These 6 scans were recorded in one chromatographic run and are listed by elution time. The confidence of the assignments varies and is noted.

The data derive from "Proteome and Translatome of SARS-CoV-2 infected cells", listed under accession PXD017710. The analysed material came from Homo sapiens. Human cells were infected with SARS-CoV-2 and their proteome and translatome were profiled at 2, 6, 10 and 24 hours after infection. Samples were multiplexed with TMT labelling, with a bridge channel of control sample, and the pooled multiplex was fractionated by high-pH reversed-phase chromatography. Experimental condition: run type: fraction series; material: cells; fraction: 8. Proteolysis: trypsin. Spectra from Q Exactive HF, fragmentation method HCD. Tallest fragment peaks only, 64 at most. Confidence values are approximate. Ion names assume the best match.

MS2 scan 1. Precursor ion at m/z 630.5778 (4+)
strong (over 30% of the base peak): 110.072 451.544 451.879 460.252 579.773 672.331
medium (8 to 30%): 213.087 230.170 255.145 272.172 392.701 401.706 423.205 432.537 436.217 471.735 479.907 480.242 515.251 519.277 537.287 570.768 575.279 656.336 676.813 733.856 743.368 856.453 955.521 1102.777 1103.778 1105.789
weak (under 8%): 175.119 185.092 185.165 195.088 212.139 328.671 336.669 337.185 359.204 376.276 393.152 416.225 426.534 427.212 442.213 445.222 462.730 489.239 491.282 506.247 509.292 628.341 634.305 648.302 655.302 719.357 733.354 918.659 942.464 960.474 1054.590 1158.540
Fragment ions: nothing assigned
First choice: no reliable match
Measured neutral mass: 2518.282 Da

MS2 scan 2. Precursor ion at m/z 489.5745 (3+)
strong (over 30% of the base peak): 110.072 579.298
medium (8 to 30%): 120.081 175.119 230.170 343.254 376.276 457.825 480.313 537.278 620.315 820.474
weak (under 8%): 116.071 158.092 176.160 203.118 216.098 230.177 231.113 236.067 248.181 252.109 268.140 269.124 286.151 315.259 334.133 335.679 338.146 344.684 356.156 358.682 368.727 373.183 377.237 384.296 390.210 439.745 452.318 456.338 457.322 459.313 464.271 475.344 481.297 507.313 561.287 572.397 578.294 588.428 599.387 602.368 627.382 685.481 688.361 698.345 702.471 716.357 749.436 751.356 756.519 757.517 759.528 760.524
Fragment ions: y1 at 175.12; y3 at 390.21; y4 at 537.28; y5 at 620.32; y6 at 751.36; b1 at 377.24; b2 at 464.27; b3 at 579.30; b4 at 716.36; b4^2+ at 358.68; y1-NH3 at 158.09; y2-NH3 at 286.15; y3-NH3 at 373.18; b3-H2O at 561.29; b4-H2O at 698.35; a4 at 688.36; int T[Dehydrated]F-CO at 203.12; int SQ at 216.10; int T[Dehydrated]F at 231.11; imm. H at 110.07; imm. F at 120.08; intact tag at 230.17
First choice: [TMT6plex]-FSDHMT[Dehydrated]FSQR
Probability: 90%
Share of listed intensity explained: 60% | Protein: UDP-glucuronosyltransferase 1A6 (UGT1A6, P19224) | Measured neutral mass: 1465.702 Da | Order not fixed by the main ion series: S8-Q9

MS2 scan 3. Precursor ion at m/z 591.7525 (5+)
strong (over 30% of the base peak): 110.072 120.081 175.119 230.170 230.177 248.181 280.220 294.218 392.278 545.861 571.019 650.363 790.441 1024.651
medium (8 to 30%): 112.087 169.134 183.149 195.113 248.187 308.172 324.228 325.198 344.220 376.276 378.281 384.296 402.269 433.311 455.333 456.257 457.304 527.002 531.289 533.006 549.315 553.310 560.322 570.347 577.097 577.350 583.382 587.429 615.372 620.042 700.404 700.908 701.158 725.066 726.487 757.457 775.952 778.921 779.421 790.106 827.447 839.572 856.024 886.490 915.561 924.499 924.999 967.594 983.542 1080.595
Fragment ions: y1 at 175.12; y4 at 456.26; y5 at 553.31; y6 at 650.36; y10^2+ at 549.32; y14^2+ at 778.92; y15^2+ at 827.45; y17^2+ at 924.50; y22^3+ at 790.11; b1 at 587.43; b1^2+ at 294.22; b3^2+ at 392.28; b7^3+ at 402.27; b11^3+ at 533.01; b12^2+ at 856.02; b12^3+ at 571.02; b13^3+ at 620.04; y8-NH3 at 886.49; y9-NH3 at 983.54; y10-NH3 at 1080.60; b6-NH3^2+ at 545.86; int PAR at 325.20; imm. R-NH3 at 112.09; imm. F at 120.08; intact tag at 230.17; y14^2+ isotope at 779.42; y22^3+ isotope at 790.44; y17^2+ isotope at 925.00
First choice: [TMT6plex]-K[TMT6plex]PVPARPPPPTNFPPPRPPPPSR
Probability: 99%
Share of listed intensity explained: 52% | Protein: WD repeat-containing protein 44 (WDR44, Q5JSH3) | Measured neutral mass: 2953.726 Da | Order not fixed by the main ion series: P2-V3, P4-R6, P10-T11, P14-R17, P20-S22

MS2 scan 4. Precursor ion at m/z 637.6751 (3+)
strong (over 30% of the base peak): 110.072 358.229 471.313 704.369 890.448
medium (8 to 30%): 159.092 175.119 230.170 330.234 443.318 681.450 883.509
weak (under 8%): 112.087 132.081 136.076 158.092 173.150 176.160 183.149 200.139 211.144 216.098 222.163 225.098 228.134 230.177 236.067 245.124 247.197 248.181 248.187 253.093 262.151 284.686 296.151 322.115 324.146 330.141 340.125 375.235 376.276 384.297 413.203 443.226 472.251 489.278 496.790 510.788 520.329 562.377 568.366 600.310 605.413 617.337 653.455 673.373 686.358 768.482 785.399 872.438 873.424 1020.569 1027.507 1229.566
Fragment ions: y1 at 175.12; y2 at 262.15; y3 at 375.24; y4 at 489.28; y5 at 617.34; y6 at 704.37; y7 at 890.45; y8 at 1027.51; y10 at 1229.57; b1 at 358.23; b2 at 471.31; b3 at 568.37; b4 at 681.45; b5 at 768.48; b6 at 883.51; b7 at 1020.57; b7^2+ at 510.79; y1-NH3 at 158.09; y2-NH3 at 245.12; y4-NH3 at 472.25; y5-NH3 at 600.31; y6-H2O at 686.36; y7-H2O at 872.44; y7-NH3 at 873.42; a1 at 330.23; a2 at 443.32; a4 at 653.46; int IP-CO at 183.15; int NL-CO at 200.14; int IP at 211.14; int SQ at 216.10; int DH-CO at 225.10; int NL at 228.13; int DH at 253.09; int HW-CO at 296.15; int SDH-H2O at 322.12; int HW at 324.15; int SQN at 330.14; int SDH at 340.13; int PISD at 413.20; int SQNL at 443.23; imm. H at 110.07; imm. R-NH3 at 112.09; imm. W at 159.09; intact tag at 230.17
First choice: [TMT6plex]-QIPISDHWSQNLSR as its M+1 isotope
Probability: 99%
Share of listed intensity explained: 90% | Protein: Dual specificity protein phosphatase 9 (DUSP9, Q99956) | Measured neutral mass: 1910.003 Da (M+1 peak) | Order not fixed by the main ion series: none

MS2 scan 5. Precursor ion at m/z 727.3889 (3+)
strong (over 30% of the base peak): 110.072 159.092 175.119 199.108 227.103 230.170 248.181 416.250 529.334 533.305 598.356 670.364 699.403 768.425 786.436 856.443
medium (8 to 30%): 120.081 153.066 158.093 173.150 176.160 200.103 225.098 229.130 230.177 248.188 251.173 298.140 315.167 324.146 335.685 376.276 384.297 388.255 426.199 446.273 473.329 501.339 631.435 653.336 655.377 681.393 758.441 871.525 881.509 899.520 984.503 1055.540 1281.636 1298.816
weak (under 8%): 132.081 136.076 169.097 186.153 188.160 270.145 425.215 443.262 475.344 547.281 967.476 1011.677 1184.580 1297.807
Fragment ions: y1 at 175.12; y4 at 446.27; y5 at 533.31; y6 at 670.36; y6^2+ at 335.69; y7 at 856.44; y8 at 984.50; y9 at 1055.54; y10 at 1184.58; y11 at 1281.64; b1 at 416.25; b2 at 529.33; b3 at 598.36; b4 at 699.40; b5 at 786.44; b6 at 899.52; y1-NH3 at 158.09; y2-NH3 at 229.13; y6-NH3 at 653.34; y8-NH3 at 967.48; b4-H2O at 681.39; b5-H2O at 768.43; b6-H2O at 881.51; a1 at 388.26; a2 at 501.34; a5 at 758.44; a6 at 871.53; int PE-CO at 199.11; int AQ at 200.10; int HS at 225.10; int PE at 227.10; int PEA at 298.14; int WH at 324.15; int HSSL at 425.22; int PEAQ at 426.20; imm. H at 110.07; imm. W at 159.09; intact tag at 230.17
First choice: [TMT6plex]-WLS[Dehydrated]TSIPEAQWHSSLAR
Probability: 80%
Runners-up: [TMT6plex]-WLST[Dehydrated]SIPEAQWHSSLAR (confidence 5%)
Same sequence; the site is what is uncertain.
Protein: Fatty acid synthase (FASN, P49327) | Measured neutral mass: 2179.145 Da

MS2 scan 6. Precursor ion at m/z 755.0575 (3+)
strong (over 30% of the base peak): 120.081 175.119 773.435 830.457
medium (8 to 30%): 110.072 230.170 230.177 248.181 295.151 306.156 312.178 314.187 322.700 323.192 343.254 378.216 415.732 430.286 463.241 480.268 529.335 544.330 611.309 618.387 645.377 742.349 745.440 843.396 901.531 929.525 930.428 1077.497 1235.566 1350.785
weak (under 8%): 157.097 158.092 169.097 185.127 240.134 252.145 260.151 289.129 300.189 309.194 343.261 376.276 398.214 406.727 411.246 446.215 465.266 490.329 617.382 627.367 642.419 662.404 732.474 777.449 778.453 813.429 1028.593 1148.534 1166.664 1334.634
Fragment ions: y1 at 175.12; y2 at 312.18; y3 at 411.25; y4 at 480.27; y5 at 611.31; y5^2+ at 306.16; y6 at 742.35; y7 at 843.40; y8 at 930.43; y9 at 1077.50; y10 at 1148.53; y11 at 1235.57; y12 at 1334.63; b1 at 343.25; b2 at 430.29; b3 at 544.33; b4 at 645.38; b5 at 773.44; b6 at 830.46; b7 at 929.53; b8 at 1028.59; y1-NH3 at 158.09; y2-NH3 at 295.15; y4-NH3 at 463.24; b4-H2O at 627.37; b6-NH3 at 813.43; a4 at 617.38; a5 at 745.44; a7 at 901.53; int GV at 157.10; int S[Dehydrated]V at 169.10; imm. H at 110.07; imm. F at 120.08; intact tag at 230.17
First choice: [TMT6plex]-LSNTQGVVSAFSTMMS[Dehydrated]VHR
Probability: 90%
Share of listed intensity explained: 69% | Protein: ATP synthase peripheral stalk subunit OSCP, mitochondrial (ATP5PO, P48047) | Measured neutral mass: 2262.151 Da | Order not fixed by the main ion series: none